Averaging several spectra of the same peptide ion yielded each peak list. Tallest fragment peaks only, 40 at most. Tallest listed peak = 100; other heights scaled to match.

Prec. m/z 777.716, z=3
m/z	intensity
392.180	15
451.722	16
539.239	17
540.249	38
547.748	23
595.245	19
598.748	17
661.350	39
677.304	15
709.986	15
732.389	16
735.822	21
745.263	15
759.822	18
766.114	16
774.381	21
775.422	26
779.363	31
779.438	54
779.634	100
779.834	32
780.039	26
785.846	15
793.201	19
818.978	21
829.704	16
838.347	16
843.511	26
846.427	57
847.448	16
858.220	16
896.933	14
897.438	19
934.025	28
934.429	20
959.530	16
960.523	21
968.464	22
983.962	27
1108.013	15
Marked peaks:
b3 392.180
b4 539.239
y5 661.350
y6 732.389
y7 846.427
y17++ 896.933
y17++ 13C 897.438
y8 959.530
Suggested sequence: DIYFIAADSMSSAINAPFLER
Conf.: very likely
Mods: none; Calculated mass: 2330.1253 Da; Explained intensity: 20%; Residues whose order the peaks leave open: D1-Y3, I5-A13, P17-R21

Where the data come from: The sample was sourced from Zea mays. The fragmentation method was CID.